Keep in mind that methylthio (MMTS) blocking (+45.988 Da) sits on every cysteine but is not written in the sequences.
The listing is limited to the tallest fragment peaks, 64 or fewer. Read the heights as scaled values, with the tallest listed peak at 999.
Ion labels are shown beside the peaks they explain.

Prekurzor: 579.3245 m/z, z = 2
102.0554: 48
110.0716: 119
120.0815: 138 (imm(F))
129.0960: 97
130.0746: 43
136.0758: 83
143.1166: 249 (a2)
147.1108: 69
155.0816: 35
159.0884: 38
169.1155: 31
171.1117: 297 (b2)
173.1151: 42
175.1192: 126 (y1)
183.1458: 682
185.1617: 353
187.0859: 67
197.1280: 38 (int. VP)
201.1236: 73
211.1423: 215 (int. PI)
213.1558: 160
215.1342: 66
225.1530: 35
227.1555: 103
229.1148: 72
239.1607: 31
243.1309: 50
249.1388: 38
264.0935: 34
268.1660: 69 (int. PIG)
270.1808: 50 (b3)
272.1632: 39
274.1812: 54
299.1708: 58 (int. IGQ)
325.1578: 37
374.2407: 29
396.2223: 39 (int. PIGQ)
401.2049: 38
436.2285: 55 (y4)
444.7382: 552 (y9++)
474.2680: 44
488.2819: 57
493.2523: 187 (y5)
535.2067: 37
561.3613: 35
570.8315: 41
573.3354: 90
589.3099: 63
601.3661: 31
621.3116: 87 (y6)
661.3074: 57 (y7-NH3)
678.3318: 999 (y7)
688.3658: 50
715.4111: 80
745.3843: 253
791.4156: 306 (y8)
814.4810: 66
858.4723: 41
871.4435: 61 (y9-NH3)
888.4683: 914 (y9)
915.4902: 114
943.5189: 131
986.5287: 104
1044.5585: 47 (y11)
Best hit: LGVPIGQGGFGR [99%]
Modifications: none; Elemental formula: C52H84N16O14; Calculated mass: 1156.6353 Da; Precursor mass error: -0.7 ppm; Matched intensity: 54%; Precursor neutral mass: 1156.634 Da; Order not shown by the fragments: G9-G11
Probable co-eluting peptide: LVEVNLNNIK (2+), giving y3 374.24, y4 488.28, y5 601.37, y6 715.41, y7 814.48, y8 943.52

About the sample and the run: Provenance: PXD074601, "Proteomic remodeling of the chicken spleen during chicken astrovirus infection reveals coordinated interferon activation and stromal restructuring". Derived from Gallus gallus. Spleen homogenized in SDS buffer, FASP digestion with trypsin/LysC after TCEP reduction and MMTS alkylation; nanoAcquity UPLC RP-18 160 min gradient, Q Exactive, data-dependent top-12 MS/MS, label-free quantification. Proteins were cut into peptides with trypsin. The data come from Q Exactive.